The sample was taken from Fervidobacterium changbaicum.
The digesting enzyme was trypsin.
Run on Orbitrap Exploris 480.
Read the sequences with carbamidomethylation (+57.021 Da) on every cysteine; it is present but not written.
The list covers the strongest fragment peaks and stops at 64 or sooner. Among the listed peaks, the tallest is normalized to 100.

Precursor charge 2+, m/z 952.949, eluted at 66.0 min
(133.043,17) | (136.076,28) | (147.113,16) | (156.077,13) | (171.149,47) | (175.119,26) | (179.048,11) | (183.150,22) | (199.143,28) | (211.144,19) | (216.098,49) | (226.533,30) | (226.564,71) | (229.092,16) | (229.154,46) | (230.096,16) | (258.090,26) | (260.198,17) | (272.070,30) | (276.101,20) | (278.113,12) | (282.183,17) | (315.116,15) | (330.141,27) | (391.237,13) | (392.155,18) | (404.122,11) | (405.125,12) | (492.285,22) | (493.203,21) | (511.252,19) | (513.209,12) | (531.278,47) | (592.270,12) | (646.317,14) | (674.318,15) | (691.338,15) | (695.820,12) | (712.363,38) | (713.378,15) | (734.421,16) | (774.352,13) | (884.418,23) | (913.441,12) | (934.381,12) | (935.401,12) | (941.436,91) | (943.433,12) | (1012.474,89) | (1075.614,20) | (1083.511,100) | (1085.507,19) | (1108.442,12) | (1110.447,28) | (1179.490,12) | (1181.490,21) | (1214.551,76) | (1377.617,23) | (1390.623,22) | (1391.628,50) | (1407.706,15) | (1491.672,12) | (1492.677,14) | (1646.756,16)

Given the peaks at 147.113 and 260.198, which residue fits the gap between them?
The match is leucine or isoleucine (L/I): gap 113.085, residue mass 113.084.

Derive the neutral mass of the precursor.
Take the m/z, subtract 1.00728, multiply what remains by 2, and you get 1903.883 Da.

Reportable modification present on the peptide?
No, none to report.

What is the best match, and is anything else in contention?
VVTNNYMAAGGDGYTMLK, 0.99

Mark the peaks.
136.076 -> imm(Y) | 147.113 -> y(1) | 171.149 -> a(2) | 199.143 -> b(2) | 216.098 -> internal-TN | 229.092 -> internal-NN | 260.198 -> y(2) | 278.113 -> internal-NY | 282.183 -> b(3)-H2O | 330.141 -> internal-TNN | 391.237 -> y(3) | 392.155 -> internal-NNY | 492.285 -> y(4) | 493.203 -> internal-TNNY | 511.252 -> b(5)-NH3 | 674.318 -> b(6)-NH3 | 691.338 -> b(6) | 712.363 -> y(6) | 884.418 -> y(8) | 941.436 -> y(9) | 1012.474 -> y(10) | 1083.511 -> y(11) | 1214.551 -> y(12) | 1377.617 -> y(13) | 1491.672 -> y(14) | 1492.677 -> y(14) M+1

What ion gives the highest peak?
The peak at m/z 1083.511 belongs to y(11), i.e. the last 11 residues (AAGGDGYTMLK), charge 1+.

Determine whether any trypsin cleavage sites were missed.
Missed cleavages: none.

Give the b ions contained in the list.
b2 and b6.